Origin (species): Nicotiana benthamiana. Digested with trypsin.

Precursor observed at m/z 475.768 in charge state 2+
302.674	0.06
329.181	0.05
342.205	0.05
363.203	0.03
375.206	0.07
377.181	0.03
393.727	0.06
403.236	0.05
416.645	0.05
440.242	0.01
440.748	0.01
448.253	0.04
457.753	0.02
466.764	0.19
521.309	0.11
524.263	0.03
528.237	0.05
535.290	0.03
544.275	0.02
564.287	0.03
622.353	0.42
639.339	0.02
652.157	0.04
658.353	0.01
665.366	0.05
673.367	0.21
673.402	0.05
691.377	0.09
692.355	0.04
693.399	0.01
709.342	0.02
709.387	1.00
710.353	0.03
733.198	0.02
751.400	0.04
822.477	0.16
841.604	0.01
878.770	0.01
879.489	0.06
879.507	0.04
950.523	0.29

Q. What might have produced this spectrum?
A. AGISTLNFK
Estimated probability: 99%

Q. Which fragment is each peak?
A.
m/z 302.674: y5-H2O++
m/z 329.181: b4
m/z 440.242: y8++
m/z 466.764: parent-H2O++
m/z 521.309: y4
m/z 622.353: y5
m/z 639.339: b7-H2O
m/z 691.377: y6-H2O
m/z 692.355: y6-NH3
m/z 709.387: y6
m/z 822.477: y7
m/z 879.489: y8
m/z 950.523: parent

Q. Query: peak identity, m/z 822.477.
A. The signal at m/z 822.477 is annotated y7: the last 7 residues (ISTLNFK), charge 1+.

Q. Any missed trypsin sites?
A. There are none.

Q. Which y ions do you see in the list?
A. y4, y5, y6, y7 and y8.

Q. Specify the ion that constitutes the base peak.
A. The peak at m/z 709.387 is assigned to y6, which represents the last 6 residues (STLNFK), charge 1+.